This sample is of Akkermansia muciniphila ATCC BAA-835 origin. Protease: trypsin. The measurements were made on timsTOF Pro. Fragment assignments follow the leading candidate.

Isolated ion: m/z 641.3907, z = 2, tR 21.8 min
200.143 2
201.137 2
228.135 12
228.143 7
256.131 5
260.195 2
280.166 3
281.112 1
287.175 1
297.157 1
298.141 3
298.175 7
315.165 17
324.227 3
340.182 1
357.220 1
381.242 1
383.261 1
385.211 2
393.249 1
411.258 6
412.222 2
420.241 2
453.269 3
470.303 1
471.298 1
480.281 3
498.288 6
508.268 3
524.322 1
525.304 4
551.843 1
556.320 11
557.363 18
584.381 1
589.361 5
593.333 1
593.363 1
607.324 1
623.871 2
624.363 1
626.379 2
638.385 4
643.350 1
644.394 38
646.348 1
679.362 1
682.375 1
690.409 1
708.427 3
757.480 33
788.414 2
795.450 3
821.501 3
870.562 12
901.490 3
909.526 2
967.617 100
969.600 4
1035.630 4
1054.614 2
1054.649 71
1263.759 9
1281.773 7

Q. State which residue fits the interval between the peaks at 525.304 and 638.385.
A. The gap amounts to 113.081; the matching residue is leucine or isoleucine (L/I) at residue mass 113.084.

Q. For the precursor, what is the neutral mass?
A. Neutral mass: 1280.767 Da; formula: (m/z − 1.00728) × 2.

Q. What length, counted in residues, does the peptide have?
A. Length: 12 residues.

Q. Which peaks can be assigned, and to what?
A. y2 +LK 260.195, y5 +PSL 557.363, y6 +S 644.394, y7 +I 757.480, y8 +L 870.562, y9 +P 967.617, y10 +S 1054.649, y11++ +I 584.381, b2 +NI 228.135, b3 +S 315.165, b4 +P 412.222, b5 +L 525.304, b6 +I 638.385, y6-H2O 626.379, b3-H2O 297.157, b3-NH3 298.141, b5-NH3 508.268, a2 200.143, a3 287.175, p 1281.773, internal ISP-H2O 280.166, internal ISP 298.175, internal PLI 324.227, internal ISPL 411.258

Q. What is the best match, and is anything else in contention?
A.
1. NISPLISPSLLK - 0.99

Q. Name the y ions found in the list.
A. y2, y5, y6, y7, y8, y9, y10 and y11.

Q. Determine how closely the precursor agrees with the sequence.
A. The theoretical m/z is 641.3925, which gives an error of -2.8 ppm.

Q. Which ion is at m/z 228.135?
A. m/z 228.135: b2, the first 2 residues (NI), charge 1+.

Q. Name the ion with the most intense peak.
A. That's y9 at m/z 967.617, in other words the last 9 residues (PLISPSLLK), charge 1+.